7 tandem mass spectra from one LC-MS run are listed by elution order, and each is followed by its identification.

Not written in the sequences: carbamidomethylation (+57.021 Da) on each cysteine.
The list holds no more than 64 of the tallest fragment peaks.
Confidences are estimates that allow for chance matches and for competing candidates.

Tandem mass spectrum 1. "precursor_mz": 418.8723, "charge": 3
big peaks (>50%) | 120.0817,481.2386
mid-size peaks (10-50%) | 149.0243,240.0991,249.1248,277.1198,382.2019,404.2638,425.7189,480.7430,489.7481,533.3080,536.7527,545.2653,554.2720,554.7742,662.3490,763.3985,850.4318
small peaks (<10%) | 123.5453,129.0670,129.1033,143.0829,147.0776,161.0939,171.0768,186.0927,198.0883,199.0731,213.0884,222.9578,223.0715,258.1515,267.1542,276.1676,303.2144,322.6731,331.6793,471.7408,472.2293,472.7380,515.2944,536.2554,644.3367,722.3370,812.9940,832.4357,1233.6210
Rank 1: FEQSTEETRK
Estimated probability: 99%
Precursor mass error: +5.0 ppm
Peak labels:
120.0817	imm. F
129.1033	y1-H2O
249.1248	a2
258.1515	y4-H2O^2
267.1542	y4^2
277.1198	b2
303.2144	y2
322.6731	y5-H2O^2
331.6793	y5^2
382.2019	y6^2
404.2638	y3
425.7189	y7^2
480.7430	y8-H2O^2
481.2386	y8-NH3^2
489.7481	y8^2
515.2944	y4-H2O
533.3080	y4
545.2653	y9-H2O^2
554.2720	y9^2
554.7742	y9^2+i
644.3367	y5-H2O
662.3490	y5
763.3985	y6
850.4318	y7

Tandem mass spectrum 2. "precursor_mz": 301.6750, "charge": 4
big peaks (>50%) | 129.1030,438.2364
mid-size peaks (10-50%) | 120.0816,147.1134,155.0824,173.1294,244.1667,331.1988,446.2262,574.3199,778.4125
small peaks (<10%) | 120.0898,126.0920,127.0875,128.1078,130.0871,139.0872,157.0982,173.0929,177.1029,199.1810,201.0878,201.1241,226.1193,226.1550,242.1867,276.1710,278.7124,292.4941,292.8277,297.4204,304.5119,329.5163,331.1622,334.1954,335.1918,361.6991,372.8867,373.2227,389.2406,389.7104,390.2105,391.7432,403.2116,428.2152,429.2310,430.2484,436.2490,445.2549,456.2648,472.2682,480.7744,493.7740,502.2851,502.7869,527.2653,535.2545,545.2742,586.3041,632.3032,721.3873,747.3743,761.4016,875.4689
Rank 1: SLKPGFKDSPK
Estimated probability: 99%
Precursor mass error: +4.1 ppm
Peak labels:
120.0816	imm. F
127.0875	int. PG-CO
129.1030	y1-H2O
130.0871	y1-NH3
147.1134	y1
155.0824	int. PG
157.0982	y3-H2O^2
173.1294	a2
201.1241	b2
226.1550	y2-H2O
242.1867	int. LK
244.1667	y2
276.1710	int. FK
292.4941	y8^3
297.4204	parent-NH3^4
331.1622	int. KDS
331.1988	y3
335.1918	y9^3
372.8867	y10^3
389.7104	y7^2
428.2152	y4-H2O
429.2310	y8-H2O^2
430.2484	int. KPGF
438.2364	y8^2
446.2262	y4
493.7740	y9-NH3^2
502.2851	y9^2
545.2742	int. PGFKD
574.3199	y5
632.3032	int. PGFKDS
721.3873	y6
778.4125	y7
875.4689	y8

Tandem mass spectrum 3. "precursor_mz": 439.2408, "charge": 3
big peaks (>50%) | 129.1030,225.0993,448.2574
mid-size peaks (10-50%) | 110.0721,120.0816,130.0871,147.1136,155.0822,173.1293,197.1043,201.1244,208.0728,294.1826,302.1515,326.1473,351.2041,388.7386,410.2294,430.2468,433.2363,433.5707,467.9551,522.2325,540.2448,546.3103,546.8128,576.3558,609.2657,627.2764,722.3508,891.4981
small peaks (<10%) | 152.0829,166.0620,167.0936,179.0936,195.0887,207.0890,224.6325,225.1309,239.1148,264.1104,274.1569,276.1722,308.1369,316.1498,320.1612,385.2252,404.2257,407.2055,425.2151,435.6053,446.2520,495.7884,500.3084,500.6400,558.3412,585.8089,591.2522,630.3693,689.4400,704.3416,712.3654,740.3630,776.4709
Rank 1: SHTVDSLKPGFK
Estimated probability: 99%
Precursor mass error: +5.6 ppm
Peak labels:
110.0721	imm. H
120.0816	imm. F
129.1030	y1-H2O
130.0871	y1-NH3
147.1136	y1
155.0822	int. PG
173.1293	int. TV-CO
197.1043	a2
201.1244	int. TV
207.0890	b2-H2O
224.6325	y4^2
225.0993	b2
239.1148	int. HT
276.1722	y2-H2O
294.1826	y2
302.1515	int. PGF
308.1369	b3-H2O
316.1498	int. TVD
326.1473	b3
351.2041	y3
388.7386	y7^2
407.2055	b4-H2O
410.2294	y11^3
425.2151	b4
430.2468	y4-H2O
433.2363	parent-H2O^3
433.5707	parent-H2O^3+i
446.2520	y8^2
448.2574	y4
495.7884	y9^2
522.2325	b5-H2O
540.2448	b5
546.3103	y10^2
546.8128	y10^2+i
576.3558	y5
609.2657	b6-H2O
627.2764	b6
689.4400	y6
712.3654	a7
722.3508	b7-H2O
740.3630	b7
776.4709	y7
891.4981	y8

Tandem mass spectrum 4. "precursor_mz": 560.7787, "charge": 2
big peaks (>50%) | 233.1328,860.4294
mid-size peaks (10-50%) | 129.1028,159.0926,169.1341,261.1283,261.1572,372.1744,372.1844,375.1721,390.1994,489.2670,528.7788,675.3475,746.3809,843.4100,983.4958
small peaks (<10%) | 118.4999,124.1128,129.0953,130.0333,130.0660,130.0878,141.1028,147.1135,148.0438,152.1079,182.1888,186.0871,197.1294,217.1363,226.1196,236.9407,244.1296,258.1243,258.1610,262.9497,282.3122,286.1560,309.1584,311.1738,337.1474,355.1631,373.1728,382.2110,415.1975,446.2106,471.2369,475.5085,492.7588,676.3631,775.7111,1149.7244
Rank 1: M[Oxidation]INAWVENK
Estimated probability: 99%
Precursor mass error: +4.1 ppm
Peak labels:
129.1028	y1-H2O
130.0878	y1-NH3
147.1135	y1
159.0926	imm. W
186.0871	int. NA
197.1294	b2-CH4SO
233.1328	a2
244.1296	y2-NH3
258.1243	int. AW
258.1610	int. WV-CO
261.1283	b2
261.1572	y2
286.1560	int. WV
311.1738	b3-CH4SO
372.1844	y3-H2O
373.1728	y3-NH3
375.1721	b3
382.2110	b4-CH4SO
390.1994	y3
415.1975	int. WVE
446.2106	b4
471.2369	int. NAWV
489.2670	y4
528.7788	parent-CH4SO^2
675.3475	y5
746.3809	y6
843.4100	y7-NH3
860.4294	y7

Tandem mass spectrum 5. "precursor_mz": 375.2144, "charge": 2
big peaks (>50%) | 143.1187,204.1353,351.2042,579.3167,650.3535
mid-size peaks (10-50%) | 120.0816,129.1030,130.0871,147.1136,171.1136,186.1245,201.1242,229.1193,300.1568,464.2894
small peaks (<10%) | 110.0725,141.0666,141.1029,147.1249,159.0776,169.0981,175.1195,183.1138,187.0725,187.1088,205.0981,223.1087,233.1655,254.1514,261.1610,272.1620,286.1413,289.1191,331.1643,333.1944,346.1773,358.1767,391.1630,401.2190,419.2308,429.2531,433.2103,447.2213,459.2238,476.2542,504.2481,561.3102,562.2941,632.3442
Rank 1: VAN[Deamidated]LFGK
Estimated probability: 99%
Precursor mass error: +3.1 ppm
Peak labels:
120.0816	imm. F
129.1030	y1-H2O
130.0871	y1-NH3
143.1187	a2
147.1136	y1
159.0776	int. AN[Deamidated]-CO
171.1136	b2
186.1245	y2-H2O
187.0725	int. AN[Deamidated]
187.1088	y2-NH3
201.1242	int. N[Deamidated]L-CO
204.1353	y2
205.0981	int. FG
229.1193	int. N[Deamidated]L
233.1655	int. LF-CO
261.1610	int. LF
286.1413	b3
300.1568	int. AN[Deamidated]L
333.1944	y3-H2O
351.2042	y3
433.2103	int. N[Deamidated]LFG
464.2894	y4
562.2941	y5-NH3
579.3167	y5
650.3535	y6

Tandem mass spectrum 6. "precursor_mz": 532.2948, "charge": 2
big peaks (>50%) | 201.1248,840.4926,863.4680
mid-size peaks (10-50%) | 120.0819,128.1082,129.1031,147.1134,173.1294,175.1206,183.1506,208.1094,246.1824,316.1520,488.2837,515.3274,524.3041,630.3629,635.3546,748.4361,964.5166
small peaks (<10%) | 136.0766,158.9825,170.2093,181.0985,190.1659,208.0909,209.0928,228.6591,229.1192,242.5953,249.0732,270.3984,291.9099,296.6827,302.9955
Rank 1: VTDLFNQVK
Estimated probability: 99%
Precursor mass error: +3.8 ppm
Peak labels:
120.0819	imm. F
129.1031	y1-H2O
147.1134	y1
173.1294	a2
201.1248	b2
229.1192	int. DL
246.1824	y2
316.1520	b3
488.2837	y4
635.3546	y5
748.4361	y6
863.4680	y7
964.5166	y8

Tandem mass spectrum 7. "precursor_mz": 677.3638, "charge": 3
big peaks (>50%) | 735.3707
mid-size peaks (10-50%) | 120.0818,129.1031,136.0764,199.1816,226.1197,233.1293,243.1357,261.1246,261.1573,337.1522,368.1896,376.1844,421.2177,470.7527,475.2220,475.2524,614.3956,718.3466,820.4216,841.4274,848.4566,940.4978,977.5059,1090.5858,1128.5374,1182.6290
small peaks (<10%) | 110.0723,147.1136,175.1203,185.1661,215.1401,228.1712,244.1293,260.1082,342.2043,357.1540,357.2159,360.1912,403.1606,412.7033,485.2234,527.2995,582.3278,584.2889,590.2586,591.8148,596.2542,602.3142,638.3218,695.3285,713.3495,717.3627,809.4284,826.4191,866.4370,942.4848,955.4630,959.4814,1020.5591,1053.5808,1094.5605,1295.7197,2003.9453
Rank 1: VKEPQMQVLELPYVN[Deamidated]NK
Estimated probability: 98%
Precursor mass error: +7.0 ppm
Peak labels:
129.1031	y1-H2O
136.0764	imm. Y
147.1136	y1
215.1401	int. LE-CO
226.1197	int. PQ
228.1712	b2
233.1293	int. PY-CO
243.1357	int. LE
244.1293	y2-NH3
260.1082	int. QM
261.1246	int. PY
261.1573	y2
342.2043	int. VLE
357.2159	b3
360.1912	int. PYV
368.1896	y6^2
376.1844	y3
412.7033	b7-NH3^2
421.2177	b7^2
470.7527	b8^2
475.2220	int. PYVN[Deamidated]
475.2524	y4
485.2234	int. PQMQ
527.2995	b9^2
582.3278	b5
584.2889	int. PQMQV
591.8148	b10^2
638.3218	y5
718.3466	y6-NH3
735.3707	y6
841.4274	b7
848.4566	y7
940.4978	b8
942.4848	b16^2
959.4814	y8-H2O
977.5059	y8
1053.5808	b9
1090.5858	y9
1182.6290	b10
1295.7197	b11

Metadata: Derived from Homo sapiens. Fragmented using HCD.